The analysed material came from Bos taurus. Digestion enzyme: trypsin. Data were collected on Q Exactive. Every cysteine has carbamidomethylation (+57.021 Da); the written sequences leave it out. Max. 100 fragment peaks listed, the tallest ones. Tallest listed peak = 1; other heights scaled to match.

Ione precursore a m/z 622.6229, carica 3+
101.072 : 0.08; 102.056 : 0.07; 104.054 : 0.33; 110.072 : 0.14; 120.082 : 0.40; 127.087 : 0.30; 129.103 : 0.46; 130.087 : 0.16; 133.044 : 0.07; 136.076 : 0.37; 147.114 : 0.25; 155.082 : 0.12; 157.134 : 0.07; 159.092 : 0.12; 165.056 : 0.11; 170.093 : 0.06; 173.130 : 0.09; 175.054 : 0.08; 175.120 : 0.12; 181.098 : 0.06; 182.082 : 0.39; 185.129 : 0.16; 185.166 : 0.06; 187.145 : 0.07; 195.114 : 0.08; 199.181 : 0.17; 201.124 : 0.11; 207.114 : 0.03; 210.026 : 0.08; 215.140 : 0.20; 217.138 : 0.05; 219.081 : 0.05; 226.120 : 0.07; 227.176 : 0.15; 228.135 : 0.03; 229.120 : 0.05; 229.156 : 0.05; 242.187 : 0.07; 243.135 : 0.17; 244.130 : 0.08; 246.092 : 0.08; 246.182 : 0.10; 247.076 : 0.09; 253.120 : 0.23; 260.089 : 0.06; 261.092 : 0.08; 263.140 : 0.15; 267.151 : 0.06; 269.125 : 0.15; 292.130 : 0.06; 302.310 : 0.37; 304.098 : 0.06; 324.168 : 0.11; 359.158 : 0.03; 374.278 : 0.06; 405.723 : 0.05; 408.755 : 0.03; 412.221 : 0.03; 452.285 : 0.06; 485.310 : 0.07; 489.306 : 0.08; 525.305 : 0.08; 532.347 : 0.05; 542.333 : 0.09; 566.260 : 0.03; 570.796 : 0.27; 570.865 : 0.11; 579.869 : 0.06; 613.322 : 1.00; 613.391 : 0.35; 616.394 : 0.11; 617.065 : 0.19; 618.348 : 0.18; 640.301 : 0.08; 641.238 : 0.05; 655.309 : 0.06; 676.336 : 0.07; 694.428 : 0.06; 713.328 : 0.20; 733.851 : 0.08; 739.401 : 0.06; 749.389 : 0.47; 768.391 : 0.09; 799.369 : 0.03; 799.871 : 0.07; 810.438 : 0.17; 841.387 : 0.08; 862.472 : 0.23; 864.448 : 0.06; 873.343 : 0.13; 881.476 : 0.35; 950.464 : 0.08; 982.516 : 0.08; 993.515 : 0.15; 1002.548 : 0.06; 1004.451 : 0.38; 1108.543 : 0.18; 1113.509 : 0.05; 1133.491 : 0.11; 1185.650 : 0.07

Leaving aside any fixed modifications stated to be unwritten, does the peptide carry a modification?
None to report.

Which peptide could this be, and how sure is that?
GPNMDGSVDMLMEDKVK (confidence 99%)

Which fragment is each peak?
y6	749.389
y1-H2O	129.103
imm M	104.054
a2	127.087
y1	147.114
y7	862.472
y9	1108.543
y5	618.348
y1-NH3	130.087
b3	269.125
y8	993.515
b9	873.343
b2	155.082
y2	246.182
y4	489.306
y13++	733.851
internal-GSV	244.130
y12++	676.336
imm E	102.056
internal-GSV-H2O	226.120
internal-MDG	304.098
y3	374.278
internal-DGS	260.089
b7-H2O	641.238
y2-NH3	229.156
y14++	799.369
internal-DGSV	359.158

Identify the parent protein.
phosphatidylinositol-3,5-bisphosphate 3-phosphatase (MTMR3, A0A3Q1MNY6), residues 834 to 850.

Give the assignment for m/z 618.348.
The annotation at m/z 618.348 is y5, which stands for the last 5 residues (EDKVK), charge 1+.

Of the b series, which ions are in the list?
b2, b3 and b9.

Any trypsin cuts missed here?
1, namely after K15.